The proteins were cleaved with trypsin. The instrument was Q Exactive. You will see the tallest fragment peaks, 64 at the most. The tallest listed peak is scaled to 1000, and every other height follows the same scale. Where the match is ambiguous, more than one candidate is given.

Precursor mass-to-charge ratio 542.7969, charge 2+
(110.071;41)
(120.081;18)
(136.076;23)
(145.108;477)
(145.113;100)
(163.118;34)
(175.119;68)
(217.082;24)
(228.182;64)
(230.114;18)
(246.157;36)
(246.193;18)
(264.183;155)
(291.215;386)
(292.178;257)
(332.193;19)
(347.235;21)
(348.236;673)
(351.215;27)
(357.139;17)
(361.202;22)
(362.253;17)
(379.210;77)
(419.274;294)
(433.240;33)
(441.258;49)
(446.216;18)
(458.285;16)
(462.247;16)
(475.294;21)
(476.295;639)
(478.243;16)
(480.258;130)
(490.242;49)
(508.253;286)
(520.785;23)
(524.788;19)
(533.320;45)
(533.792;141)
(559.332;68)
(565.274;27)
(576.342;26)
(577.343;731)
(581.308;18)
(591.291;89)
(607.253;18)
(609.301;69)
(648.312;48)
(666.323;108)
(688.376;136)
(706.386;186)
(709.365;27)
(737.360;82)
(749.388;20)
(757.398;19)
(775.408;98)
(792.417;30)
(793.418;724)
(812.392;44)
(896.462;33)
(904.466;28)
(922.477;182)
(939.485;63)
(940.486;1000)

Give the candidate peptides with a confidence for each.
[iTRAQ4plex]-FSEASQK[iTRAQ4plex]
Certainty: probable

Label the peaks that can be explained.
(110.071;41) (?)
(120.081;18) (immonium F)
(136.076;23) (?)
(145.108;477) (tag ion)
(145.113;100) (?)
(163.118;34) (?)
(175.119;68) (?)
(217.082;24) (internal SE)
(228.182;64) (?)
(230.114;18) (?)
(246.157;36) (?)
(246.193;18) (?)
(264.183;155) (a1)
(291.215;386) (y1)
(292.178;257) (b1)
(332.193;19) (?)
(347.235;21) (?)
(348.236;673) (?)
(351.215;27) (a2)
(357.139;17) (?)
(361.202;22) (b2-H2O)
(362.253;17) (?)
(379.210;77) (b2)
(419.274;294) (y2)
(433.240;33) (?)
(441.258;49) (?)
(446.216;18) (?)
(458.285;16) (?)
(462.247;16) (?)
(475.294;21) (?)
(476.295;639) (?)
(478.243;16) (?)
(480.258;130) (a3)
(490.242;49) (b3-H2O)
(508.253;286) (b3)
(520.785;23) (?)
(524.788;19) (?)
(533.320;45) (?)
(533.792;141) (precursor-H2O 2+)
(559.332;68) (y4-H2O)
(565.274;27) (?)
(576.342;26) (?)
(577.343;731) (y4)
(581.308;18) (?)
(591.291;89) (?)
(607.253;18) (?)
(609.301;69) (?)
(648.312;48) (b5-H2O)
(666.323;108) (b5)
(688.376;136) (y5-H2O)
(706.386;186) (y5)
(709.365;27) (?)
(737.360;82) (?)
(749.388;20) (?)
(757.398;19) (?)
(775.408;98) (y6-H2O)
(792.417;30) (?)
(793.418;724) (y6)
(812.392;44) (?)
(896.462;33) (?)
(904.466;28) (?)
(922.477;182) (?)
(939.485;63) (?)
(940.486;1000) (?)

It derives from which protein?
Dystonin (Dst, Q91ZU6), residues 4178 to 4184.

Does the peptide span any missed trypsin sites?
No.

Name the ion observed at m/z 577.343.
That peak, m/z 577.343, is y4: the last 4 residues (ASQK), charge 1+.

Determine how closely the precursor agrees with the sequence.
Using the theoretical m/z of 542.7975, one obtains an error of -1.1 ppm.